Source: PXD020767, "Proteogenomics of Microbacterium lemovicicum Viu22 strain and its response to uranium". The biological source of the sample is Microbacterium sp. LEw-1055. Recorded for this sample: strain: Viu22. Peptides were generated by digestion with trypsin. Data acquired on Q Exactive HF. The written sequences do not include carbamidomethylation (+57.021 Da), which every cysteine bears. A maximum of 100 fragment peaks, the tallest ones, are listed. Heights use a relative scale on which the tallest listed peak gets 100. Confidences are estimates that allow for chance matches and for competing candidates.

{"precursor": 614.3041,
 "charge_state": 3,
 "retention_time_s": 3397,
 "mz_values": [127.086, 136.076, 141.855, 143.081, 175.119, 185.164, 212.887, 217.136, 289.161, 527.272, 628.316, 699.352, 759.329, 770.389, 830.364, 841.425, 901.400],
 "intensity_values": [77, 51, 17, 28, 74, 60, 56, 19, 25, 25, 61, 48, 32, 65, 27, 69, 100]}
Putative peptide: DSRDAVDAAVAAATTHGGR (prob. 0.99)
Mods: none
Elemental formula: C73H121N27O29
Error: +4.4 ppm
Bond coverage: 10 of 18
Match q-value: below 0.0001
Neutral mass: 1839.890 Da
Matched peaks: [(143.081, "internal AA"), (175.119, "y1"), (289.161, "y3"), (527.272, "y5"), (628.316, "y6"), (699.352, "y7"), (759.329, "b7"), (770.389, "y8"), (830.364, "b8"), (841.425, "y9"), (901.400, "b9")]